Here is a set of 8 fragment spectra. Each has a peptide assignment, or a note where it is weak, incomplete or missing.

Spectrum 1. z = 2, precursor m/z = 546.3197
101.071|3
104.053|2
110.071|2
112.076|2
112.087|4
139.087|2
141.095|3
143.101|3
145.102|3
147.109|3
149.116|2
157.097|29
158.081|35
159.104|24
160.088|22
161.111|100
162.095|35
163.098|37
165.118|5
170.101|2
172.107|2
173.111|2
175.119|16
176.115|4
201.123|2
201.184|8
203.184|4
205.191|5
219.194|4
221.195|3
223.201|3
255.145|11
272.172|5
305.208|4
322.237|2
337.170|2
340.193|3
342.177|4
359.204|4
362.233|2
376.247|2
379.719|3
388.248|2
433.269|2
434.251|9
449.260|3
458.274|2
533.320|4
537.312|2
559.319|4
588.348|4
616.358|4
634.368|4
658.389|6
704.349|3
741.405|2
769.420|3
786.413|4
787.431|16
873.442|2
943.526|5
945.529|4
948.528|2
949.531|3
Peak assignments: y1 = 175.119; y2-NH3 = 255.145; b1 = 434.251; y6 = 658.389; y2 = 272.172; b3 = 634.368; y3-NH3 = 342.177; b3-H2O = 616.358; y3 = 359.204; immonium R-NH3 = 112.087; y4 = 458.274; prec-H2O(2+) = 537.312
Best candidate: (+304.21)-ETVVSPR
Estimated confidence: fair
Other contenders: (+304.21)-EVTVSPR (speculative)
The order of two neighbouring residues is in doubt.

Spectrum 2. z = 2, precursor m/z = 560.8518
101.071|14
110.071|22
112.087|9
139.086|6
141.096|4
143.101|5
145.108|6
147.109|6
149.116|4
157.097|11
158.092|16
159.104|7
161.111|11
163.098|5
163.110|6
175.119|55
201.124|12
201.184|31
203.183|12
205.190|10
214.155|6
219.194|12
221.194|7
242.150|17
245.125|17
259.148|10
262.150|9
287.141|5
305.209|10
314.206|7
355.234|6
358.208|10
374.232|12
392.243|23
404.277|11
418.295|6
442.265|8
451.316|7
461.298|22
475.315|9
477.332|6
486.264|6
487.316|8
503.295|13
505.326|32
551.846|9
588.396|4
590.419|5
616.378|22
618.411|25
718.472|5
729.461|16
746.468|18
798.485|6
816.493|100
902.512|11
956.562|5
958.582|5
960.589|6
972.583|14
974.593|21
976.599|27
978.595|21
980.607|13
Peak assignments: y1 = 175.119; b2 = 505.326; b3 = 618.411; b1 = 392.243; y5 = 616.378; b4 = 746.468; y2-NH3 = 245.125; y6 = 729.461; y1-NH3 = 158.092; immonium Q = 101.071; y4 = 503.295; whole tag = 305.209; y3-NH3 = 358.208; immonium R-NH3 = 112.087; prec-H2O(2+) = 551.846; y2 = 262.150; LQLS internal = 442.265; b2-H2O = 487.316; a2 = 477.332; LLQ internal = 355.234; y4-NH3 = 486.264; a3 = 590.419; a4 = 718.472
Best candidate: (+304.21)-SLLQLSR
Estimated confidence: fair
Other contenders: (+304.21)-SIIQLSR (speculative)
These differ only by I and L, which have the same mass.

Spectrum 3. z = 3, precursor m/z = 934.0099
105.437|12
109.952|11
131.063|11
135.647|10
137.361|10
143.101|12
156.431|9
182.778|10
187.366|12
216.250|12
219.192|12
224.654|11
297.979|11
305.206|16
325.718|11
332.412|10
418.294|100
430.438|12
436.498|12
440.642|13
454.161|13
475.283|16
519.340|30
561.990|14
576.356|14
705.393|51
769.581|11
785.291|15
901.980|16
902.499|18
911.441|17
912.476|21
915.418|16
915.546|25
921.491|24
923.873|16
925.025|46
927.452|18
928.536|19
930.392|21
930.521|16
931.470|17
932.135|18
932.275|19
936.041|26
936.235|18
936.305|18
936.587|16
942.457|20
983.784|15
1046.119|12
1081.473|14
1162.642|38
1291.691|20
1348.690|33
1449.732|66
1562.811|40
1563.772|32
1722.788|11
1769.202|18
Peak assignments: no assignments
Best candidate: none found

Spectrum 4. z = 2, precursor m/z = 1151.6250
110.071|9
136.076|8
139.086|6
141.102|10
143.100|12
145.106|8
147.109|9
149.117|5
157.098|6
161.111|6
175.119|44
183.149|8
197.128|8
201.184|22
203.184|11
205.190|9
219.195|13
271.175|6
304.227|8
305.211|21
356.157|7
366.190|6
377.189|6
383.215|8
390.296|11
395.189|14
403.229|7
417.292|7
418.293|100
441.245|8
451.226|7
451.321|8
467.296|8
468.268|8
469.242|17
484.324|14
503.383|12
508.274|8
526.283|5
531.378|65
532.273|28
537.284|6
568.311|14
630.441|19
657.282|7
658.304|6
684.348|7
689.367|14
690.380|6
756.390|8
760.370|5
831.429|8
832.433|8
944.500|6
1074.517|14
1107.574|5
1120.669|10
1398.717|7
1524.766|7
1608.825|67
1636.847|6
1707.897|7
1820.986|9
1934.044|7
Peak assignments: b1 = 418.293; y14-CH4SO = 1608.825; b2 = 531.378; y1 = 175.119; y4 = 532.273; whole tag = 305.211; b3 = 630.441; y9 = 1074.517; a2 = 503.383; a1 = 390.296; y3 = 403.229; y6 = 760.370
Best candidate: (+304.21)-LLVPILQM(+15.99)ANELDEVER
Estimated confidence: fair
Other contenders: nothing close

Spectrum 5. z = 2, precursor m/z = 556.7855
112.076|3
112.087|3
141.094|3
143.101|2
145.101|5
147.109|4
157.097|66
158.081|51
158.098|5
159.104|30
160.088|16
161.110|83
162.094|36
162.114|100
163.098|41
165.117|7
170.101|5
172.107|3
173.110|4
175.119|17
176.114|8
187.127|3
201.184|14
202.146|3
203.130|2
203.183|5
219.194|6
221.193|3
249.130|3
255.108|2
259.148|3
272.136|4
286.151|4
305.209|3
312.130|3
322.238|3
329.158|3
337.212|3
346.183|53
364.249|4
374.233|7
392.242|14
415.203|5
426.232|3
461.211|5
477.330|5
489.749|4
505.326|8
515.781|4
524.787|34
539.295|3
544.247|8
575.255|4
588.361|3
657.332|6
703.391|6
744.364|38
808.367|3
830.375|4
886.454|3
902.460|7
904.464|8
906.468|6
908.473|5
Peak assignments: y3 = 346.183; prec-CH4SO(2+) = 524.787; y1 = 175.119; b1 = 392.242; b2 = 505.326; y5-CH4SO = 544.247; b4-CH4SO = 703.391; y6-CH4SO = 657.332; y4 = 461.211; a2 = 477.330; y2-NH3 = 272.136; a1 = 364.249; b3-CH4SO = 588.361; y3-NH3 = 329.158; immonium R-NH3 = 112.087
Best candidate: (+304.21)-SLM(+15.99)DGNR
Estimated confidence: fair
Other contenders: nothing close

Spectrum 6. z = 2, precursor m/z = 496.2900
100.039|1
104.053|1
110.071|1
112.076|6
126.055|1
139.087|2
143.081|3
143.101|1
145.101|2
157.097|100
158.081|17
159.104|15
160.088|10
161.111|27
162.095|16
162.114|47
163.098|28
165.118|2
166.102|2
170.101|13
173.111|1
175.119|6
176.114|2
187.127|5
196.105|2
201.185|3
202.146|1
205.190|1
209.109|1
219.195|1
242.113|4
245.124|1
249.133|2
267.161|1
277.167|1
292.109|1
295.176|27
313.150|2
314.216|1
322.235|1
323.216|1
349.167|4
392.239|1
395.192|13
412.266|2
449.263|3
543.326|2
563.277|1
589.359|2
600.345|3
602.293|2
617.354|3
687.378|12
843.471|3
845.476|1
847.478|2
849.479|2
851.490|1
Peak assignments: y1 = 175.119; b4 = 617.354; y6 = 600.345; b2 = 449.263; y5 = 543.326; a4 = 589.359; y2-NH3 = 245.124; b1 = 392.239
Best candidate: (+304.21)-SGPAISR
Estimated confidence: tentative
Other contenders: nothing close

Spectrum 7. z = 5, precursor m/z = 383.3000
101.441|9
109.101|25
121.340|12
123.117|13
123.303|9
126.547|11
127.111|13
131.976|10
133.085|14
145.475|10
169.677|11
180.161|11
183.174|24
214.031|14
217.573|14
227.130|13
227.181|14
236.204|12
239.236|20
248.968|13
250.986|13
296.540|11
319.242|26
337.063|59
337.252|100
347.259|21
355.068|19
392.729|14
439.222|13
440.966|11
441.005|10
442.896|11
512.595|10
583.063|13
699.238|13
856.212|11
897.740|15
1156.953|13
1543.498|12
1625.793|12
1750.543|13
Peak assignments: no assignments
Best candidate: no peptide assigned

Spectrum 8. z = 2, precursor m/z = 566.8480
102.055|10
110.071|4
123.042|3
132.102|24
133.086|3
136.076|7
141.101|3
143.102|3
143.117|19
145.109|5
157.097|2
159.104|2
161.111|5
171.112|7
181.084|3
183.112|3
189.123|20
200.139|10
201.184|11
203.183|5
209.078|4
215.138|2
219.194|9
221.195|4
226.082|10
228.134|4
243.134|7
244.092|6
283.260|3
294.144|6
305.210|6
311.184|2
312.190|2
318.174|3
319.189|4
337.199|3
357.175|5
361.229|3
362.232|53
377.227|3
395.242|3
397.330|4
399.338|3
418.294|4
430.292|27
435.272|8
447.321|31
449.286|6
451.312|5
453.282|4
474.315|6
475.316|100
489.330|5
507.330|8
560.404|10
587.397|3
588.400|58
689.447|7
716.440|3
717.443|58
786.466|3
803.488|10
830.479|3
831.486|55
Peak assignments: b2 = 475.316; b4 = 717.443; b3 = 588.400; b5 = 831.486; b1 = 362.232; a2 = 447.321; y1 = 132.102; y2 = 189.123; immonium E = 102.055; NL-CO internal = 200.139; a3 = 560.404; EN-H2O internal = 226.082; a5 = 803.488; LE internal = 243.134; a4 = 689.447; y2-H2O = 171.112; EN internal = 244.092; whole tag = 305.210; LEN internal = 357.175; NL internal = 228.134; LE-CO internal = 215.138
Best candidate: (+304.21)-GILENLGL
Estimated confidence: good
Other contenders: nothing close

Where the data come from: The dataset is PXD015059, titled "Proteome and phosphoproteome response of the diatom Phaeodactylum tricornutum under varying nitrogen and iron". Sample species: Phaeodactylum tricornutum. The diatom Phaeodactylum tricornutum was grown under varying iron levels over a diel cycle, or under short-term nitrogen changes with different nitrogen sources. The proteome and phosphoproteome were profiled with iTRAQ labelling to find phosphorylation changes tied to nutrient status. Digestion enzyme: trypsin. Instrument = LTQ Orbitrap Velos.